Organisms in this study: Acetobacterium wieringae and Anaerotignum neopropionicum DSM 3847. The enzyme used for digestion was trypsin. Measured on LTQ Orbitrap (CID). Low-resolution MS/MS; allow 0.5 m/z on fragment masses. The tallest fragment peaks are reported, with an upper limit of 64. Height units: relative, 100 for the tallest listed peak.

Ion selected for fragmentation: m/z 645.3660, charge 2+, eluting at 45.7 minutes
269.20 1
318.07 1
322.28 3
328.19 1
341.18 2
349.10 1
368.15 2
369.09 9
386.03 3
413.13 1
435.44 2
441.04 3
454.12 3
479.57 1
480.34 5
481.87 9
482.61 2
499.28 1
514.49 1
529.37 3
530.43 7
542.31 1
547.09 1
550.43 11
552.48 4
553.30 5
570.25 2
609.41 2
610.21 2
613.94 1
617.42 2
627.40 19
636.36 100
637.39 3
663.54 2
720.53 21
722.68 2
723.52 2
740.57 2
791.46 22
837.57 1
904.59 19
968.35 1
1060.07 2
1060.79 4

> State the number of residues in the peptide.
Residue count: 12.

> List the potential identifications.
QTGVIAGLDIFR [0.99]

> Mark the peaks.
269.20 b3-H2O
322.28 y2
435.44 y3
550.43 y4
552.48 b6-H2O
553.30 b6-NH3
609.41 b7-H2O
627.40 b7
636.36 p-H2O^2+
663.54 y5
720.53 y6
723.52 b8-NH3
740.57 b8
791.46 y7
837.57 b9-H2O
904.59 y8
1060.79 y10

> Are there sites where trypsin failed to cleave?
It has none.

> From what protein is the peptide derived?
Probable nicotinate-nucleotide pyrophosphorylase [carboxylating] (nadC, A0A136WEJ9, Anaerotignum neopropionicum), residues 48 to 59.

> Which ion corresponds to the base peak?
For m/z 636.36, the assignment is p-H2O^2+: the whole peptide after loss of water.